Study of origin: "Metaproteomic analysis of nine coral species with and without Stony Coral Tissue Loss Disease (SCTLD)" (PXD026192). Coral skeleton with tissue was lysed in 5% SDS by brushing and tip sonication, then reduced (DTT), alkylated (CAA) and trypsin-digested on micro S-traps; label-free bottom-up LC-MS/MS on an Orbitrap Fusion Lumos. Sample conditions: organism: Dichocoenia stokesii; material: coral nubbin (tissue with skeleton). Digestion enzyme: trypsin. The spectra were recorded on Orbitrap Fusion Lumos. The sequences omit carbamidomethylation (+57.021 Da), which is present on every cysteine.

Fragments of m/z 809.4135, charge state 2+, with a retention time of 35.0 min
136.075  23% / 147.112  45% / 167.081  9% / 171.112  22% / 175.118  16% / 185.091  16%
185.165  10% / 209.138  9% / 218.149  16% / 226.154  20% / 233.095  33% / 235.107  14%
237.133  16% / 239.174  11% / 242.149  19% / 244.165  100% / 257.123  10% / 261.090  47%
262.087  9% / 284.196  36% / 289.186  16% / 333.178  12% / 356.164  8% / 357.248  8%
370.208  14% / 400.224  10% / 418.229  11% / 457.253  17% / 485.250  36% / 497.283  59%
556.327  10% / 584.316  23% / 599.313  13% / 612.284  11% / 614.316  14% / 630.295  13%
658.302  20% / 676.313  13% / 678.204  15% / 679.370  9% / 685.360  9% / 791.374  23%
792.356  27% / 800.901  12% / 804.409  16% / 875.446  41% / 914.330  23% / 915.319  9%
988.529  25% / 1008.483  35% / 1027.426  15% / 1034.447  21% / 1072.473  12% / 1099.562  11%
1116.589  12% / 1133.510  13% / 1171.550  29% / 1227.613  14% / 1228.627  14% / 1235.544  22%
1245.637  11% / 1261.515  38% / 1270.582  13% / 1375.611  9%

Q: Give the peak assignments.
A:
- y1 +K, 147.112
- y2 +A, 218.149
- y3 +A, 289.186
- y4 +E, 418.229
- y6 +EE, 676.313
- y7 +K, 804.409
- y8 +A, 875.446
- y9 +I, 988.529
- y10 +Q, 1116.589
- y12²⁺ +IQ, 679.370
- b2 +EM, 261.090
- b5 +IQQ, 630.295
- y6-H2O, 658.302
- y10-NH3, 1099.562
- y11-NH3, 1227.613
- y11-NH3²⁺, 614.316
- b3-H2O, 356.164
- b5-H2O, 612.284
- a2, 233.095
- precursor-NH3²⁺, 800.901
- internal-IQQ, 370.208
- y11-NH3 isotope, 1228.627

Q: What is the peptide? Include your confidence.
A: EMIQQIAKEEEAAK
Confidence: almost certain

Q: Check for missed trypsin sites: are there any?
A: After K8; 1 in total.